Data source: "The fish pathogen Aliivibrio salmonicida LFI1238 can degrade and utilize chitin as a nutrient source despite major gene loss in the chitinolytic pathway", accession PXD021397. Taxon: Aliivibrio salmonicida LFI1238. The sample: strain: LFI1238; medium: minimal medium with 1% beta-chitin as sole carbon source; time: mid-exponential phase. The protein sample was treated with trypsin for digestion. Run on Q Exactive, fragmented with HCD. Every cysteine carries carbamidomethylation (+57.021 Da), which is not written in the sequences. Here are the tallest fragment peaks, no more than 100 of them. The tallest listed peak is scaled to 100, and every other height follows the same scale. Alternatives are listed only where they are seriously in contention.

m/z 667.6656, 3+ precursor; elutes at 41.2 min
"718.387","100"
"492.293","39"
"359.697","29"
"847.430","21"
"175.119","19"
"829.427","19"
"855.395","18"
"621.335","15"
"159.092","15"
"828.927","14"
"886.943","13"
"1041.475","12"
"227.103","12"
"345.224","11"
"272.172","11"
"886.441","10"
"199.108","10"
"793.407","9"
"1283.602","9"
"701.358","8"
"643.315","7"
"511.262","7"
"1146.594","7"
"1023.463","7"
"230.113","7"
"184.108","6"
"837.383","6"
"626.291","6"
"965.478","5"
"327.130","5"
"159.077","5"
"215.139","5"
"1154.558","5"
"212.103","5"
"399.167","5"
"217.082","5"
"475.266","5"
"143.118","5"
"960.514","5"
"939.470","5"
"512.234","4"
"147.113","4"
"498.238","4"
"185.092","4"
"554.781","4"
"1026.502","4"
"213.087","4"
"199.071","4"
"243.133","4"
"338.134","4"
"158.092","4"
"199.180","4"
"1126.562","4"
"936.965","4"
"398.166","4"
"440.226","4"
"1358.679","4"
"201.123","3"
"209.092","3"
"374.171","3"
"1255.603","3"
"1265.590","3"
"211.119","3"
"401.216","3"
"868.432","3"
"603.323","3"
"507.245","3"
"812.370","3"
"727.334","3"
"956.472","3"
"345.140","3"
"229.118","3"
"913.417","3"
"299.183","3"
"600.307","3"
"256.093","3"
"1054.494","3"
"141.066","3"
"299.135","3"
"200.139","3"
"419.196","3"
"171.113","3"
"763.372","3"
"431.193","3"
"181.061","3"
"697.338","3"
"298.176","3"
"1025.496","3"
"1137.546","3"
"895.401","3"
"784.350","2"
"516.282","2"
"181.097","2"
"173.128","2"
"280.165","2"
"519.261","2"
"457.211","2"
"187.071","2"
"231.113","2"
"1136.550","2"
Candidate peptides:
1) AGTDAARPDWLEPEFGIR, confident, 99%
PTMs: none
Calculated monoisotopic mass: 1999.9752 Da
Mass error: -0.1 ppm
Explained intensity: 82%
Species: Aliivibrio salmonicida
Observed mass: 1999.975 Da
Labelled peaks: 175.12 (y1), 345.22 (y3), 492.29 (y4), 621.34 (y5), 718.39 (y6), 359.70 (y6++), 847.43 (y7), 960.51 (y8), 1146.59 (y9), 1358.68 (y11), 793.41 (y13++), 828.93 (y14++), 886.44 (y15++), 936.97 (y16++), 965.48 (y17++), 230.11 (b3), 345.14 (b4), 643.32 (b7), 855.40 (b9), 1041.48 (b10), 1154.56 (b11), 1283.60 (b12), 158.09 (y1-NH3), 475.27 (y4-NH3), 603.32 (y5-H2O), 701.36 (y6-NH3), 829.43 (y7-H2O), 956.47 (y17-H2O++), 212.10 (b3-H2O), 327.13 (b4-H2O), 398.17 (b5-H2O), 626.29 (b7-NH3), 837.38 (b9-H2O), 419.20 (b9-H2O++), 1023.46 (b10-H2O), 512.23 (b10-H2O++), 1136.55 (b11-H2O), 1265.59 (b12-H2O), 1126.56 (a11), 1255.60 (a12), 141.07 (int(GT-H2O)), 143.12 (int(GI-CO)), 159.08 (int(GT)), 171.11 (int(GI)), 185.09 (int(PD-CO)), 187.07 (int(DA)), 199.07 (int(TD-H2O)), 199.11 (int(EP-CO)), 209.09 (int(EP-H2O)), 213.09 (int(PD)), 215.14 (int(LE-CO)), 217.08 (int(TD)), 227.10 (int(EP)), 243.13 (int(LE)), 299.18 (int(AAR)), 374.17 (int(PEF)), 399.17 (int(PDW)), 431.19 (int(PEFG)), 440.23 (int(ARPD)), 159.09 (W immonium), 886.94 (y15++ 13C), 1137.55 (b11-H2O 13C)